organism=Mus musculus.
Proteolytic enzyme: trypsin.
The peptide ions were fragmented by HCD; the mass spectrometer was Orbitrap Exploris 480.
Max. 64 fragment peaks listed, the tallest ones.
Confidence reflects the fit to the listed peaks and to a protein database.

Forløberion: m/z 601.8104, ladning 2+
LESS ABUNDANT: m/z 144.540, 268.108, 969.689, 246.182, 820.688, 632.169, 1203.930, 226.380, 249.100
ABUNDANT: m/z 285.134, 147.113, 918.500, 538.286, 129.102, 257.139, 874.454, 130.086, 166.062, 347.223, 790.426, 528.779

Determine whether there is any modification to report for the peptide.
No modification to report.

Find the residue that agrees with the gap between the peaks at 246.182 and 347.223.
Observed 101.041, residue mass 101.048, matched to threonine (T).

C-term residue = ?
Lysine [K].

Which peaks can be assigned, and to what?
y1 (147.113), y2 (246.182), y3 (347.223), y8 (790.426), y9 (918.500), b2 (285.134), y1-18 (129.102), y1-17 (130.086), a2 (257.139)

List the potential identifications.
FHQEASGVTVK, 99%

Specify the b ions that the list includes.
b2.

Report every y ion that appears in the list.
y1, y2, y3, y8 and y9.